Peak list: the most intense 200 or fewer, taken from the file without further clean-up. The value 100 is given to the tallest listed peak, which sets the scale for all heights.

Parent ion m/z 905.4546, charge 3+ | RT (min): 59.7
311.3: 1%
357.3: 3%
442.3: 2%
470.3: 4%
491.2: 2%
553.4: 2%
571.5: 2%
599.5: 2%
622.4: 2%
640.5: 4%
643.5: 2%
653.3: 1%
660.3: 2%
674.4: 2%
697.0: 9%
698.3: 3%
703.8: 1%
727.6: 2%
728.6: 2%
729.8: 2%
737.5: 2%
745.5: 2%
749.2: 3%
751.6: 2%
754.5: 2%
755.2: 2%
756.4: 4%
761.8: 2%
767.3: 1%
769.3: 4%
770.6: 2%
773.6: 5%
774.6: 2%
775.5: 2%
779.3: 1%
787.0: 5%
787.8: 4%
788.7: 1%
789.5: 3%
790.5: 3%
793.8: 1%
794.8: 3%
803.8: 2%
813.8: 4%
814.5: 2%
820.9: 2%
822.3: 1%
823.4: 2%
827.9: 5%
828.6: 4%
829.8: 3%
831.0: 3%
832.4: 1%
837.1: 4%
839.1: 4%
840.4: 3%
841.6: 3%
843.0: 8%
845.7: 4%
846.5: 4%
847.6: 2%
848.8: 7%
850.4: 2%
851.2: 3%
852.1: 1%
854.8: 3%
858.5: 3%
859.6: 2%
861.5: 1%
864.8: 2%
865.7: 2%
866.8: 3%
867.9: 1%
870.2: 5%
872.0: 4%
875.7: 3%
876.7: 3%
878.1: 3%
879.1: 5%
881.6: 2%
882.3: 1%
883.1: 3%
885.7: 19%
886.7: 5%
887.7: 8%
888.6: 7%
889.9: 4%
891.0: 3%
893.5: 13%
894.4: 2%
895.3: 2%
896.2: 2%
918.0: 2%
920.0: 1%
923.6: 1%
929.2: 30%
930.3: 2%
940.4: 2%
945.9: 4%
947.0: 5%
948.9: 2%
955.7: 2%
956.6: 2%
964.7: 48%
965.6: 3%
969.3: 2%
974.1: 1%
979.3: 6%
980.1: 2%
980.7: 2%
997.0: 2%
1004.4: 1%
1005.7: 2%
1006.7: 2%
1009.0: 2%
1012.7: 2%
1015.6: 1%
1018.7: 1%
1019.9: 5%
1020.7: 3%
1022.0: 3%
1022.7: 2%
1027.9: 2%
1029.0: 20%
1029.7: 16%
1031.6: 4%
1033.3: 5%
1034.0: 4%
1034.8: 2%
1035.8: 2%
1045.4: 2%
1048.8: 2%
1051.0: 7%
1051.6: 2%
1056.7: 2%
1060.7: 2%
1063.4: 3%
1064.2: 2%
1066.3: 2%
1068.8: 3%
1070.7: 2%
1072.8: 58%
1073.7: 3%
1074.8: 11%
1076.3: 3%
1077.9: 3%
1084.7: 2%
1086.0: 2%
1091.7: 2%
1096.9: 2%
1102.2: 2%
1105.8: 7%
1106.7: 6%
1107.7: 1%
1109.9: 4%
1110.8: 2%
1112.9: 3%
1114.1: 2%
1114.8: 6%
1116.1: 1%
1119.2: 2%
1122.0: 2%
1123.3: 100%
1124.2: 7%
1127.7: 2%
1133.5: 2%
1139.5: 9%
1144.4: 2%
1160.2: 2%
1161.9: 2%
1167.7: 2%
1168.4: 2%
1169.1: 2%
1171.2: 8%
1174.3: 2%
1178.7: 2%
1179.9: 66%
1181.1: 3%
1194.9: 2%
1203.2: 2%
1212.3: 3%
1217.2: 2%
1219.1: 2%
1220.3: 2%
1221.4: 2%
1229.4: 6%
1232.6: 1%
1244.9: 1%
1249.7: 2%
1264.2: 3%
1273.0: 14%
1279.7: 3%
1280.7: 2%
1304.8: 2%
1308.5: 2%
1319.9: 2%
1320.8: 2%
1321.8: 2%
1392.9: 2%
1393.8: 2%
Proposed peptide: VASVITSEASDFDIGIEGHTDNVPIK (0.99)
Mods: none; Elemental formula: C118H188N30O43; Calculated mass: 2713.3447 Da; Error: -1.0 ppm; Stretches of unproven order: V1-A2, S3-I5, T6-S7, F12-D13, G15-K26
Fragment assignments:
* 470.3 = b5
* 697.0 = y13^2
* 858.5 = b9
* 859.6 = b9 13C
* 885.7 = y16^2
* 887.7 = b18-18^2
* 929.2 = y17^2
* 964.7 = y18^2
* 1029.0 = y19^2
* 1060.7 = b11
* 1072.8 = y20^2 or b21^2
* 1123.3 = y21^2
* 1179.9 = y22^2 or b23^2
* 1273.0 = y24^2
* 1279.7 = y12
* 1280.7 = y12 13C

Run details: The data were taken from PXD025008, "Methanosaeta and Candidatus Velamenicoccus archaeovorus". Conditions of this sample: run type: fraction series; organism: Methanosaeta and Candidatus Velamenicoccus archaeovorus (enrichment culture); material: cells; medium: methanogenic medium with limonene as carbon source; fraction: gel slice 10. The digestion used trypsin. Instrument: LTQ Orbitrap Velos, CID. Fragments were measured at unit resolution, so match them within 0.5 m/z.